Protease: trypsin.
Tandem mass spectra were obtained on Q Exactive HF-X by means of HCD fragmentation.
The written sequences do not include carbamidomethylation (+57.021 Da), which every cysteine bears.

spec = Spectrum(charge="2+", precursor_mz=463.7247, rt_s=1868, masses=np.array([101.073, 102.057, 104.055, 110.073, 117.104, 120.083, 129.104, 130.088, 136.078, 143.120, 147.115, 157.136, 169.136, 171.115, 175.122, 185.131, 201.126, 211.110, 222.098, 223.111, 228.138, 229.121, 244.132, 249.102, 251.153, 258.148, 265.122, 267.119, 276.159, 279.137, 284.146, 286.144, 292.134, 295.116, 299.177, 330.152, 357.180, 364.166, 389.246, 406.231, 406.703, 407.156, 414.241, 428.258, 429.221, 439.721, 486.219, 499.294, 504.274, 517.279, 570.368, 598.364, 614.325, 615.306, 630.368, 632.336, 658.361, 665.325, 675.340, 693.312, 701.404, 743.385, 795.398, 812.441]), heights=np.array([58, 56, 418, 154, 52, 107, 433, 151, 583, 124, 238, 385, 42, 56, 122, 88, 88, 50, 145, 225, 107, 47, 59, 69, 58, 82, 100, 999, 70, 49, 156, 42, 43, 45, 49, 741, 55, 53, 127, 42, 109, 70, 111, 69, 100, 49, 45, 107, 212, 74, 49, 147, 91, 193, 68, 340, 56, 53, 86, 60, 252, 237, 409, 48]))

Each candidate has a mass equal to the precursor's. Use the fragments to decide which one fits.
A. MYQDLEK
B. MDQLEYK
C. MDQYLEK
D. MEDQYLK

MYQDLEK, option A.

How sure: firm, 99%
Peak assignments: 101.073 is imm Q; 102.057 is imm E; 104.055 is imm M; 129.104 is y1-H2O; 130.088 is y1-NH3; 136.078 is imm Y; 147.115 is y1; 201.126 is internal-DL-CO; 229.121 is internal-DL; 258.148 is y2-H2O; 267.119 is a2; 276.159 is y2; 292.134 is internal-YQ; 295.116 is b2; 357.180 is internal-QDL; 389.246 is y3; 504.274 is y4; 614.325 is y5-H2O; 615.306 is y5-NH3; 632.336 is y5; 795.398 is y6